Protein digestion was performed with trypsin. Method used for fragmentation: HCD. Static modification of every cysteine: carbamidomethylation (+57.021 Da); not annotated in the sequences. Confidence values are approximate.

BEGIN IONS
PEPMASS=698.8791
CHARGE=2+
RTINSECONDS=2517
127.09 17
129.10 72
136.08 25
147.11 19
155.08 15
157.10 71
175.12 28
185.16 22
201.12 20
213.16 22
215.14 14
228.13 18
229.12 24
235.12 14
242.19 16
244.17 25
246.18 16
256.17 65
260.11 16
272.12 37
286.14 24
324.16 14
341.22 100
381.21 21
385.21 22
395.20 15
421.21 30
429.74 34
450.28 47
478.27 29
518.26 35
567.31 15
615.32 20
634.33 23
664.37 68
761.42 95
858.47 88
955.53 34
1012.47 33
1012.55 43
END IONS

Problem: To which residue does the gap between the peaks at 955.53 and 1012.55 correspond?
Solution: Subtraction gives 57.02, which matches the residue mass of glycine (G) (57.02).

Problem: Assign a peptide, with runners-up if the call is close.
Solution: {"[+43.0058]-LVEGPPPPPEPPK": 0.99}

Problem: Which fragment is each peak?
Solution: {"y3": 341.22, "y7": 761.42, "y8": 858.47, "a1": 129.10, "b1": 157.10, "y6": 664.37, "b2": 256.17, "y10": 1012.55, "internal PPPPE": 518.26, "y9": 955.53, "y8^2+": 429.74, "internal PPPE": 421.21, "y9^2+": 478.27, "y2": 244.17, "internal VEG": 286.14, "internal VE": 229.12, "b3": 385.21, "y7^2+": 381.21, "internal VE-28": 201.12, "internal PPPPPE": 615.32, "y1": 147.11, "internal GP-28": 127.09, "internal GP": 155.08, "y5": 567.31, "internal PPE": 324.16}

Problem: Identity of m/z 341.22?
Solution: Peak at m/z 341.22, assigned y3: the last 3 residues (PPK), charge 1+.

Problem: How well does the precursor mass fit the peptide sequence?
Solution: The calculated m/z equals 698.8772; accordingly, the error equals +2.7 ppm.